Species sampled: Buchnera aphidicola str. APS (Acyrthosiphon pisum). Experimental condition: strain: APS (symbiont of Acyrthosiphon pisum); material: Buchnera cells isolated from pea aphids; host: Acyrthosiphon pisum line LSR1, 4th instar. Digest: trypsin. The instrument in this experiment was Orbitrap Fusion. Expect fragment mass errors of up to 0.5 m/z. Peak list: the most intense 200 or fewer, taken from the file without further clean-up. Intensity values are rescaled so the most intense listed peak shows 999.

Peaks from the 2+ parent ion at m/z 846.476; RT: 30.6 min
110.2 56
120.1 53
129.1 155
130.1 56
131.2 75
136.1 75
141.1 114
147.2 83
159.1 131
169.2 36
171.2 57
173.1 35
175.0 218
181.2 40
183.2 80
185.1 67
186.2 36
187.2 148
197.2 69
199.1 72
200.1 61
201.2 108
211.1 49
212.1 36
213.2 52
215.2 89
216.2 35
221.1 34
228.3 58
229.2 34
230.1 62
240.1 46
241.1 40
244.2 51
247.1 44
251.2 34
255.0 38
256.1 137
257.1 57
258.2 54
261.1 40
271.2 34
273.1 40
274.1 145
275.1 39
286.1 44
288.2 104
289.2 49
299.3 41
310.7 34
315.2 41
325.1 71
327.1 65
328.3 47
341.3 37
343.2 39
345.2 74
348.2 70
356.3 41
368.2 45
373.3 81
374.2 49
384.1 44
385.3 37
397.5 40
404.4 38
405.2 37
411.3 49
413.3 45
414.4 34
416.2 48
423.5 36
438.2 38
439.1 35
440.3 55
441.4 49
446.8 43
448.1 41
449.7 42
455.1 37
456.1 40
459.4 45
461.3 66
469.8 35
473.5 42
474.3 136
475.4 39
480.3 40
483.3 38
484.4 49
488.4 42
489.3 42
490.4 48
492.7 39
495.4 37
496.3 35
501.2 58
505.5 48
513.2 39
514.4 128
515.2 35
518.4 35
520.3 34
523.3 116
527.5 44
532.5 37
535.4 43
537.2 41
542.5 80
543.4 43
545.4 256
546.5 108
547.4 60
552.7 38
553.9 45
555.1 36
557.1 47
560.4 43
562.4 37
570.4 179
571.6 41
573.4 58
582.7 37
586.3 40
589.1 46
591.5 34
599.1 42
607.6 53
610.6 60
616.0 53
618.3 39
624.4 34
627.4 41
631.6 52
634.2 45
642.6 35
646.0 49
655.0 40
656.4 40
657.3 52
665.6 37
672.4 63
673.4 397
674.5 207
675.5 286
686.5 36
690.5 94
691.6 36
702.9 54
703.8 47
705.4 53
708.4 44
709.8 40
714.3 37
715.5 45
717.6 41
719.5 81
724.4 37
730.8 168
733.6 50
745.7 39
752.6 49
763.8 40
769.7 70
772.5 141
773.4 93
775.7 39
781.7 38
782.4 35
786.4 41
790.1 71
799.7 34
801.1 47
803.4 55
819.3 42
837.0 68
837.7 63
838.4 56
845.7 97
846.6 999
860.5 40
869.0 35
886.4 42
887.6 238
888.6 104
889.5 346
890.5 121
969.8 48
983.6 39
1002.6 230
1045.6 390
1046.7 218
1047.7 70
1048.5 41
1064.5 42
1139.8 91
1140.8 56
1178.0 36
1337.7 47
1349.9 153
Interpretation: ITQPLHIGITESGGLR
Chance of being right: 0.99
Runners-up: n/a
Calculated monoisotopic mass: 1690.9366 Da; Explained intensity: 24%; Cleavages seen: 13 of 15; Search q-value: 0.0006; Precursor neutral mass: 1690.937 Da; Residues the ladder does not order: I1-T2, S12-G13
Fragment ions: 673.4 (b6-NH3); 889.5 (y9); 675.5 (y13^2); 1002.6 (y10); 175.0 (y1); 674.5 (b6-NH3 M+1); 570.4 (y11^2); 1349.9 (y13); 187.2 (a2); 890.5 (y9 M+1); 288.2 (y2); 690.5 (b6); 1139.8 (y11); 215.2 (b2); 719.5 (y7); 345.2 (y3); 197.2 (b2-H2O); 837.7 (parent-H2O^2); 672.4 (b6-H2O); 110.2 (immonium H); 1140.8 (y11 M+1); 440.3 (b4); 535.4 (b5-H2O); 489.3 (y5); 315.2 (a3); 860.5 (b8); 618.3 (y6); 343.2 (b3); 691.6 (b6 M+1)